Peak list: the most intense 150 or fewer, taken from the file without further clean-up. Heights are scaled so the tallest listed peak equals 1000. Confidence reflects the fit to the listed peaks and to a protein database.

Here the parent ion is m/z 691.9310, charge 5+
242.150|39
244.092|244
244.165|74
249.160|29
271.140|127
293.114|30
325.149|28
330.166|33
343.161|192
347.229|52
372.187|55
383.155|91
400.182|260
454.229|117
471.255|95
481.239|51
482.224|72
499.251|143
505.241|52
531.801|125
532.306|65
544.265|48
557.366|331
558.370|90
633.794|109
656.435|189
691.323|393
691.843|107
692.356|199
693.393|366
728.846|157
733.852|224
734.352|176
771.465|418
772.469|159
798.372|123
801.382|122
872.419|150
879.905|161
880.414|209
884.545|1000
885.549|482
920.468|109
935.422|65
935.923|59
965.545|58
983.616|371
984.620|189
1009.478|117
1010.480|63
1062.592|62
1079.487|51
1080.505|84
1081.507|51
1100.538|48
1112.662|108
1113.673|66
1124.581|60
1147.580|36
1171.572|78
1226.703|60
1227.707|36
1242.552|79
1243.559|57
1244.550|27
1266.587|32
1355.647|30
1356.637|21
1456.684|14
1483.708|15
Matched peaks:
330.166: b3
505.241: y8^2
544.265: y4
633.794: y11^2
728.846: b12^2
733.852: y13^2
734.352: y13^2 13C
798.372: y14^2
801.382: y6
872.419: y7
879.905: y15^2
880.414: y15^2 13C
935.422: y16-NH3^2
935.923: y16-NH3^2 13C
1009.478: y8
1010.480: y8 13C
1266.587: y11
1456.684: b12
Candidates, best first: {"TIDYRKGDSWAYIQYESLDAAHAAWTHMR": "fairly high"}
Modifications: none | Chemical formula: C155H223N43O46S | Theoretical neutral mass: 3454.6153 Da | Mass error: +1.0 ppm | Protein match: RNA-binding protein 15 (Rbm15, Q0VBL3) | Organism: Mus musculus | Order not shown by the fragments: T1-D3, Y4-Y12, I13-Q14, S17-L18, D19-A21, A24-W25, T26-R29
Likely also present: GVNEVLDVPLTVK (2+), giving b3 271.140, y3 347.229, b4 400.182, b5 499.251, y5 557.366, y6 656.435, y7 771.465, y8 884.545, y9 983.616, y10 1112.662, y11 1226.703

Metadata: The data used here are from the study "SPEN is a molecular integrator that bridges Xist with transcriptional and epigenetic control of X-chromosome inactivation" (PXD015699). The sample derives from Mus musculus. Recorded for this sample: material: nuclear extract; extract: GFP-trap immunoprecipitate. Digestion of the proteins employed trypsin. Instrument: Q Exactive HF-X (fragmentation by HCD).